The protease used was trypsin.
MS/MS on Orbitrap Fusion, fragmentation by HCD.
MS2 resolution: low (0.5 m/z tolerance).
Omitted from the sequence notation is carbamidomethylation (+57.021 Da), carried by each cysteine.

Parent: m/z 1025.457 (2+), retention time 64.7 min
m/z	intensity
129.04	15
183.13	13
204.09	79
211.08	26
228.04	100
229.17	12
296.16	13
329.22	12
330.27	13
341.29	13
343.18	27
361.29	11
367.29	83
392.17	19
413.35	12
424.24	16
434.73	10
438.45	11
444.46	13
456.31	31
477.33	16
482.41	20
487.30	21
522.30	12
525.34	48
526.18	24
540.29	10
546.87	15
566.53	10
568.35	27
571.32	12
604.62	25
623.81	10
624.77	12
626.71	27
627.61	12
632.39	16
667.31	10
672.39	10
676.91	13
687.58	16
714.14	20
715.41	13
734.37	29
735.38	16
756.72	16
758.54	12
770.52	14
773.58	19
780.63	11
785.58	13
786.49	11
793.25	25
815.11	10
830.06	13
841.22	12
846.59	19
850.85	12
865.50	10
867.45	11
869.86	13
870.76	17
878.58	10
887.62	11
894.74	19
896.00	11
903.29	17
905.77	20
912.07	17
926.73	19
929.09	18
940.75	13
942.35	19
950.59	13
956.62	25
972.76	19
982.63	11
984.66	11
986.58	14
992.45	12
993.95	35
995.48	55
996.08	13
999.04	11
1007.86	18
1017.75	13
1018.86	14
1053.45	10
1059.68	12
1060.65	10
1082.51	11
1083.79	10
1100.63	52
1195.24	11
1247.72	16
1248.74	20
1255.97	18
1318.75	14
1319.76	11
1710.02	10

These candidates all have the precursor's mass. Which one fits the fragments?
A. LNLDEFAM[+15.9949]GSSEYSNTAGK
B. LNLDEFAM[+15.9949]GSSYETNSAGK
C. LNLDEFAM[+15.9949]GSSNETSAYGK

C, sequence LNLDEFAM[+15.9949]GSSNETSAYGK.

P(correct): 0.99
Assigned peaks:
- 204.09: y2
- 211.08: b2-NH3
- 228.04: b2
- 341.29: b3
- 367.29: y3
- 438.45: y4 or b4-H2O
- 456.31: b4
- 522.30: y10(2+)
- 525.34: y5
- 568.35: b5-NH3
- 715.41: b6-NH3
- 785.58: b7-H2O
- 912.07: y17(2+)
- 950.59: b8
- 956.62: y9
- 1082.51: y11-H2O
- 1100.63: y11
- 1247.72: y12
- 1318.75: y13
- 1319.76: y13 iso1